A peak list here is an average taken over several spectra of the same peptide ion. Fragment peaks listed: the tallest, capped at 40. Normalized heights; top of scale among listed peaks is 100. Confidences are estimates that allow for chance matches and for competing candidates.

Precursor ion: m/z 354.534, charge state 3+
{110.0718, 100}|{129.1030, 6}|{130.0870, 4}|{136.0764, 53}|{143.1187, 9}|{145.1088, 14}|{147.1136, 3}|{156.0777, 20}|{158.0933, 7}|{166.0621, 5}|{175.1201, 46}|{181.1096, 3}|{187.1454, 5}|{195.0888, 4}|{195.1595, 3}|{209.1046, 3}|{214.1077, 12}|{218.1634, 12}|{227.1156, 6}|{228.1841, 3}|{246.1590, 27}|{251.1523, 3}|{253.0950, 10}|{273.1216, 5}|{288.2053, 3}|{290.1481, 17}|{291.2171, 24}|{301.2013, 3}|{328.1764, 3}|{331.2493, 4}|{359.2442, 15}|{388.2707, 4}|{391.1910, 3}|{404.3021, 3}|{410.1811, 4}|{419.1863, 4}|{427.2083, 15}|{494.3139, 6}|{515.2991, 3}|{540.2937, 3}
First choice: [iTRAQ4plex]-TLYIHDR
Conf.: 99%
Modified residues: an iTRAQ 4-plex tag on the N-terminus
Molecular formula: C45[13C]3H76N13[15N]O13
Source protein: Aminopeptidase P (APP, A0A144A2H0)
Stretches of unproven order: none
Peak labels:
110.0718,Imm-H
136.0764,Imm-Y
175.1201,y1
246.1590,b1
290.1481,y2
427.2083,y3
359.2442,b2
145.1088,cleaved tag
218.1634,a1
214.1077,y3++
253.0950,HD internal
158.0933,y1-NH3
494.3139,a3
273.1216,y2-NH3
410.1811,y3-NH3
331.2493,a2
251.1523,IH internal
540.2937,y4

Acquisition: Species sampled: Plasmodium falciparum. Fragmented using HCD.